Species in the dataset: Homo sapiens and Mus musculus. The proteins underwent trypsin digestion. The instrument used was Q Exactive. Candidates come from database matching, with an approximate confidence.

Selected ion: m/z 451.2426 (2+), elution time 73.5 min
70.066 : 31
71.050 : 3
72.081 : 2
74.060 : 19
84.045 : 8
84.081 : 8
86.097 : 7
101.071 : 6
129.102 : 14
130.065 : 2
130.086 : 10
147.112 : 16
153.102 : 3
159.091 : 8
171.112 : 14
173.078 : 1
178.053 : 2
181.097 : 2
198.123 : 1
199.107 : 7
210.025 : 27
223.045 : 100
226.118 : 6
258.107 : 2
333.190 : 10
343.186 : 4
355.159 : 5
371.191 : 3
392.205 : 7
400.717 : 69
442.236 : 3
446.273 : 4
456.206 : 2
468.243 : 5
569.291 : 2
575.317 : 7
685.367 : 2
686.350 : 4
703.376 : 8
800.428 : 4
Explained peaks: 147.112 y1+ +K, 333.190 y2+ +W, 446.273 y3+ +L, 575.317 y4+ +E, 703.376 y5+ +Q, 800.428 y6+ +P, 400.717 y6++, 199.107 b2+ +TP, 456.206 b4+ +QE, 569.291 b5+ +L, 129.102 y1-H2O+, 130.086 y1-NH3+, 685.367 y5-H2O+, 686.350 y5-NH3+, 343.186 y5-H2O++, 392.205 y6-NH3++, 181.097 b2-H2O+, 74.060 a1+, 171.112 a2+, 442.236 precursor-H2O++, 198.123 internal PQ-CO, 226.118 internal PQ, 258.107 internal QE, 355.159 internal PQE, 371.191 internal QEL, 468.243 internal PQEL, 70.066 immonium P, 84.045 immonium E-H2O, 84.081 immonium K-NH3, 86.097 immonium L/I, 101.071 immonium Q, 159.091 immonium W
Sequence: TPQELWK [high, 99%]
Modified residues: none | Backbone bonds with an ion: 6 of 6 | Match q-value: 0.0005 | Specificity: one end was not made by the enzyme | Residues the ladder does not order: none